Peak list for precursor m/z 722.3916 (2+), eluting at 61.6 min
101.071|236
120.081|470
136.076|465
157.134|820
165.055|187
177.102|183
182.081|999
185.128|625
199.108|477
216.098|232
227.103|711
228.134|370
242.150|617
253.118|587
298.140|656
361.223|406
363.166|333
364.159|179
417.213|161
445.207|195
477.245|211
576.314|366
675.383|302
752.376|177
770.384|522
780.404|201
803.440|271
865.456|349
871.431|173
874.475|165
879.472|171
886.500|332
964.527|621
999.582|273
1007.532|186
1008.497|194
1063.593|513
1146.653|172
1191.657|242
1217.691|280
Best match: PEAFLDIANQVVK
How sure: 0.60
Other contenders: none of these, probability 0.40
Neutral mass: 1442.769 Da
Fragment annotation: 886.500 y8 | 999.582 y9 +L | 1146.653 y10 +F | 1217.691 y11 +A | 227.103 b2 +PE | 298.140 b3 +A | 445.207 b4 +F | 199.108 a2 | 417.213 a4 | 101.071 imm Q | 120.081 imm F

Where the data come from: The sample under study is from Psylliodes chrysocephalus. Conditions of this sample: material: whole body, adult females (pool of 4). Digest: trypsin. Recorded with HCD fragmentation (instrument: Q Exactive).